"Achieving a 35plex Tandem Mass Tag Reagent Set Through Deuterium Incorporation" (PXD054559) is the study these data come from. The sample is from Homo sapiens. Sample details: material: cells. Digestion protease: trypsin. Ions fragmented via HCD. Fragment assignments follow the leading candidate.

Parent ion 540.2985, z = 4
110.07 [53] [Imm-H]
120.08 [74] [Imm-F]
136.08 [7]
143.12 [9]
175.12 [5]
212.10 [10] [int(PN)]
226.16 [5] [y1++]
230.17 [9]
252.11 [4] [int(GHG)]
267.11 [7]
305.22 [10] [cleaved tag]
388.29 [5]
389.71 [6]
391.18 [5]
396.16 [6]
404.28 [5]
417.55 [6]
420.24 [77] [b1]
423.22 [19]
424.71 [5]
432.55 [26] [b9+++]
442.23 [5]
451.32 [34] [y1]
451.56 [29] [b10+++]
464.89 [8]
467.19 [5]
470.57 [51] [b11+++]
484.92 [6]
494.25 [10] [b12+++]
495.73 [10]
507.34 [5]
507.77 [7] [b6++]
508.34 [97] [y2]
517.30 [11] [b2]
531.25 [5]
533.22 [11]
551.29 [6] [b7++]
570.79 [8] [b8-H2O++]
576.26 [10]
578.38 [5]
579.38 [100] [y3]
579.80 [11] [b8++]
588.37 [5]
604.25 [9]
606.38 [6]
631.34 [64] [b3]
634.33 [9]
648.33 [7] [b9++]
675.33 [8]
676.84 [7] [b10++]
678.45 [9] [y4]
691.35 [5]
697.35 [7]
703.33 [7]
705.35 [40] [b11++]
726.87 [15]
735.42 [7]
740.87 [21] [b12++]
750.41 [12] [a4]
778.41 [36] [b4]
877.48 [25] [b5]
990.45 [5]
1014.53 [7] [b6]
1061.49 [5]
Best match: (+304.21)-DPNFVHSGHGGAVAGK(+304.21), 99%
Formula: C83[13C]14H150N24[15N]4O27; Monoisotopic mass: 2157.1576 Da; Precursor error: +3.4 ppm; Explained intensity: 77%; Backbone bonds with an ion: 15 of 15; Protein's organism: Homo sapiens; Residues the ladder does not order: none